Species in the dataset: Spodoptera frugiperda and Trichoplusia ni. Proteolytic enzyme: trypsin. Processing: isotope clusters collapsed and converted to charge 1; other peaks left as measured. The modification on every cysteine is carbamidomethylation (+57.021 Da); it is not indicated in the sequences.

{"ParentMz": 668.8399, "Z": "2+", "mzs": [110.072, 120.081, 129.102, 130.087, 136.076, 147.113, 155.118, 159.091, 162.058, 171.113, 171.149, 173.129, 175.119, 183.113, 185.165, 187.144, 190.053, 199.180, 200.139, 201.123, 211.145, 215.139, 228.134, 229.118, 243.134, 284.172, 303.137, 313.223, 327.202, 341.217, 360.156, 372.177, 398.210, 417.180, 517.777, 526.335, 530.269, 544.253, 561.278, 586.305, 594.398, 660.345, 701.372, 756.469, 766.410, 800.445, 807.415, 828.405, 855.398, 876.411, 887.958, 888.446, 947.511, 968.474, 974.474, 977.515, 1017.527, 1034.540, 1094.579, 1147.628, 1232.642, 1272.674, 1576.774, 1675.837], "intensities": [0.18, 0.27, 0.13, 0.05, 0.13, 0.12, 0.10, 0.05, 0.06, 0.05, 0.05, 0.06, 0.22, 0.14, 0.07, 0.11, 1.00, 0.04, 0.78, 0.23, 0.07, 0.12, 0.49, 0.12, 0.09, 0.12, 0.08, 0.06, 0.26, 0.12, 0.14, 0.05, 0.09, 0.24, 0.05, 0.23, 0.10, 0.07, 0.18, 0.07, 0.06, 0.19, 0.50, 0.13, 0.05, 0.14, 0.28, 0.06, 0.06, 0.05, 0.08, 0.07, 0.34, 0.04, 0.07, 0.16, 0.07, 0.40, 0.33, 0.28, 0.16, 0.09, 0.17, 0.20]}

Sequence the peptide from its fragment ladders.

A precursor at m/z 668.8399 with charge 2+ means a neutral mass of 1335.665 Da.

y ladder, starting at 19.018 for water plus a proton, read from the C-terminus:
y1 147.113: +128.095 = K
y2 284.172: +137.059 = H
y3 398.210: +114.038 = N
y4 561.278: +163.068 = Y
y5 660.345: +99.067 = V
y6 807.415: +147.070 = F
y8 977.515: +170.100 = perhaps A + V, or G + L/I (order unknown)
y9 1034.540: +57.025 = G
y10 1147.628: +113.088 = L/I
Final y -> MH+: 189.04 = M(+15.99) with the terminal +42.01

b series, read from the N-terminus, beginning at a proton (1.007):
b1 190.053: +189.046 = M(+15.99) with the terminal +42.01
b2 303.137: +113.084 = L/I
b3 360.156: +57.019 = G
b4 417.180: +57.024 = G
b5 530.269: +113.089 = L/I

The peptide that matches is [+42.0106]-M[+15.9949]IGGLFVYNHK, with a calculated mass of 1335.665 Da. Note that the steps do not separate L from I.

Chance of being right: 99%
Assigned peaks: 190.053 b1, 228.134 internal IGG, 1034.540 y9, 1147.628 y10, 807.415 y6, 120.081 immonium F, 417.180 b4, 660.345 y5, 110.072 immonium H, 561.278 y4, 977.515 y8, 360.156 b3, 136.076 immonium Y, 129.102 y1-H2O, 147.113 y1, 284.172 y2, 341.217 internal IGGL, 530.269 b5, 398.210 y3, 303.137 b2, 544.253 y4-NH3, 162.058 a1, 171.113 internal IG, 517.777 y9 2+, 130.087 y1-NH3